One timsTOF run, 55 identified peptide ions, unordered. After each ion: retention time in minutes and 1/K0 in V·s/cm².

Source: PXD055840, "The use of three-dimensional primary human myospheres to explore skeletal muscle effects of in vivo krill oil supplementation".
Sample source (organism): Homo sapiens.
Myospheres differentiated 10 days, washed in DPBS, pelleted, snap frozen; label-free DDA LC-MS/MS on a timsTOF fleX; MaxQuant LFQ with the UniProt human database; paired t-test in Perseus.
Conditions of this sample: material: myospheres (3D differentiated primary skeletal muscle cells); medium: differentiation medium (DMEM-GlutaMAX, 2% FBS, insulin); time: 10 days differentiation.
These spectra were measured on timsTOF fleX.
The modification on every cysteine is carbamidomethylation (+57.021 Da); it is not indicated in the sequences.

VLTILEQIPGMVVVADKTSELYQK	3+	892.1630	42.0	1.106
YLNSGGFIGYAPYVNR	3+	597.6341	32.4	0.855
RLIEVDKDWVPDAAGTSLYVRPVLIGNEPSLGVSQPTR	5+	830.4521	34.7	1.057
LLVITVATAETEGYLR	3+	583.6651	38.2	0.871
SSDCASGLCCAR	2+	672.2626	9.9	0.885
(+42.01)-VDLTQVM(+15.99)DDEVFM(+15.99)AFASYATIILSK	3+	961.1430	42.2	1.149
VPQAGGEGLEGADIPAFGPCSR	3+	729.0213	31.0	0.988
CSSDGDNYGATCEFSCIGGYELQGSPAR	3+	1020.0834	31.1	0.988
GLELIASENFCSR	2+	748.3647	30.6	1.016
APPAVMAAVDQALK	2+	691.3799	34.6	1.005
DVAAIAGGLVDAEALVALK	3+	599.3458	42.0	0.872
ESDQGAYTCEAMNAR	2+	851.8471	15.1	1.003
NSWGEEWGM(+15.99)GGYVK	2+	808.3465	26.8	0.987
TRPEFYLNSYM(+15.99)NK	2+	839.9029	21.2	1.030
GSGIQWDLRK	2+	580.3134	19.8	0.860
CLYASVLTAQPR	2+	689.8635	26.9	1.003
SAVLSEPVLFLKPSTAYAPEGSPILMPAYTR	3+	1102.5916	39.6	1.068
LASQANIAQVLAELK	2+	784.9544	39.0	1.077
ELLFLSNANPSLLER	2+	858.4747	37.8	1.085
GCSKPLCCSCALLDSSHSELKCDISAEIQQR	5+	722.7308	27.2	0.917
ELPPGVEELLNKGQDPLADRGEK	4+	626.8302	32.8	0.888
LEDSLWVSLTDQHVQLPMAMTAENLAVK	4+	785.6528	41.7	0.994
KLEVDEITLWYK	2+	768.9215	33.1	1.028
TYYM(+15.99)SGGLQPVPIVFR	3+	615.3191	34.7	0.880
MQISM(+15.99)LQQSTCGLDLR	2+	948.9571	30.6	1.102
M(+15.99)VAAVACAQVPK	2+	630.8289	16.0	0.891
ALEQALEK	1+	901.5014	13.9	1.269
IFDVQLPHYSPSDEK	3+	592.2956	29.3	0.856
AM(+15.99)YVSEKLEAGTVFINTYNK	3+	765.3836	29.3	1.000
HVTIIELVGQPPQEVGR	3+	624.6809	30.0	0.874
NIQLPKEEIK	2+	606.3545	18.6	0.932
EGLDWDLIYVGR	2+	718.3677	38.7	0.959
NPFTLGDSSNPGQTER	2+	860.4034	21.8	1.034
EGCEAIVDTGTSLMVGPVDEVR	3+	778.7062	34.4	0.964
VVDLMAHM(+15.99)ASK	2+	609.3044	14.0	0.900
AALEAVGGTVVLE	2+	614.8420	33.4	0.894
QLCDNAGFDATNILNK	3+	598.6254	29.8	0.873
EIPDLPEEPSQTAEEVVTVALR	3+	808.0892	41.1	0.996
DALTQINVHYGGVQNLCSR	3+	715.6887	27.7	0.857
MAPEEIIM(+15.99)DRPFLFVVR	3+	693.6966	37.6	0.890
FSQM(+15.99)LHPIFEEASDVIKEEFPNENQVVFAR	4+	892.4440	39.4	1.064
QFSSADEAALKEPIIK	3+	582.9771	23.8	0.868
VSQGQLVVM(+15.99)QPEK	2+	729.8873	15.6	0.955
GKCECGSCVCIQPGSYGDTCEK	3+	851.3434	16.1	0.898
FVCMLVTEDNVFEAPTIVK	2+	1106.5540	39.0	1.221
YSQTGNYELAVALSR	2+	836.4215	29.8	1.025
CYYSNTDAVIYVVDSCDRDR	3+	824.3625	30.4	1.025
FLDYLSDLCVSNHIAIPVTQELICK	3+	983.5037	41.5	1.014
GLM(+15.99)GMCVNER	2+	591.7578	15.6	0.863
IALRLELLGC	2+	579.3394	36.6	0.858
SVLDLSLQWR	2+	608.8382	36.2	0.886
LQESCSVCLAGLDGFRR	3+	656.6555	28.1	0.898
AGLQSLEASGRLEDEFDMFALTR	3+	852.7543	39.4	0.940
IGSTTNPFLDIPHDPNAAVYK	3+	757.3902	31.9	0.882
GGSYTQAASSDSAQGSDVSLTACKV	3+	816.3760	21.7	0.988